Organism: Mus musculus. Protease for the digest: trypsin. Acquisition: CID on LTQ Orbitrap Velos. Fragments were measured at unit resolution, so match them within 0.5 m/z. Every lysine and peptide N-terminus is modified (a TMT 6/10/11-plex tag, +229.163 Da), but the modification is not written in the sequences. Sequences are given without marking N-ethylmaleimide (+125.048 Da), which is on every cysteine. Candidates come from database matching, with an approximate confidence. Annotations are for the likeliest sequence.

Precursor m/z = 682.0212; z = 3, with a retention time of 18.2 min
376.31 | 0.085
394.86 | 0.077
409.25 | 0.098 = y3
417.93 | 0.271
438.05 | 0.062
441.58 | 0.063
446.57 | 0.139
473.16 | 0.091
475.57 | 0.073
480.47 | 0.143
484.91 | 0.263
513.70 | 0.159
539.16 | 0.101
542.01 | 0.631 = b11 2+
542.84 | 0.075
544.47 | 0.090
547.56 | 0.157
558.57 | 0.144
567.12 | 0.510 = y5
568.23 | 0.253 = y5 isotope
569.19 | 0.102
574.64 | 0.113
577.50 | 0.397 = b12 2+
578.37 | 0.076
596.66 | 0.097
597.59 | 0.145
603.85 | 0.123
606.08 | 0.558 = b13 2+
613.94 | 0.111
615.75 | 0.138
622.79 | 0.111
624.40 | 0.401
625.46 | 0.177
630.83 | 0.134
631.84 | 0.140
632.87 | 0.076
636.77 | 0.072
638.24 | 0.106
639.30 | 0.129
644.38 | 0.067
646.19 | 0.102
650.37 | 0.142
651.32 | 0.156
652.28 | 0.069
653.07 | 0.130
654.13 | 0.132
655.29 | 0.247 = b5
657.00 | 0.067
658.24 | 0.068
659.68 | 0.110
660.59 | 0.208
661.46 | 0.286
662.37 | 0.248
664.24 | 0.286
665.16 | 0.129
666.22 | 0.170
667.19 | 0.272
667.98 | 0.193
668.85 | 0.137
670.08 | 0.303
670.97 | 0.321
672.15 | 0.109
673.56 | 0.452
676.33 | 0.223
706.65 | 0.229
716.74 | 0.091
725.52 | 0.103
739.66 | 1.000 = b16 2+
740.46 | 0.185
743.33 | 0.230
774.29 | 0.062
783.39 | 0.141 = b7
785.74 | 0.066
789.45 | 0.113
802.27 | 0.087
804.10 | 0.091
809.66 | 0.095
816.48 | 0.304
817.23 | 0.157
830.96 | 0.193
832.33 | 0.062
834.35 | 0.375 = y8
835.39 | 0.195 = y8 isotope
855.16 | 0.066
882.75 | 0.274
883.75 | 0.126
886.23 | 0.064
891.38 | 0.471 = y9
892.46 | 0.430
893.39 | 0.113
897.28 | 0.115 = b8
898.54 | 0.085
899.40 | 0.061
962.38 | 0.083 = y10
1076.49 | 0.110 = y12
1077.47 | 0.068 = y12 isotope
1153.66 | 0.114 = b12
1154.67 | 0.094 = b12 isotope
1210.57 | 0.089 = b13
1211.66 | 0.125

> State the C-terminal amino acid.
R = arginine.

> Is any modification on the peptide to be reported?
Yes. Modification list: oxidation on M19.

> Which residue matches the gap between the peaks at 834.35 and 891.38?
They sit 57.03 apart, and that matches glycine (G) (residue mass 57.02).

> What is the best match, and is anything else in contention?
AVGTPGANAGGAGPGISAM[+15.9949]SR
Est. probability: 0.99

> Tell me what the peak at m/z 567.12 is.
Ion y5 is the peak at m/z 567.12: the last 5 residues (SAMSR), charge 1+.

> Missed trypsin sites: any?
No missed sites.

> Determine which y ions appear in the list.
y3, y5, y8, y9, y10 and y12.

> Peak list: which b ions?
b5, b7, b8, b11, b12, b13 and b16.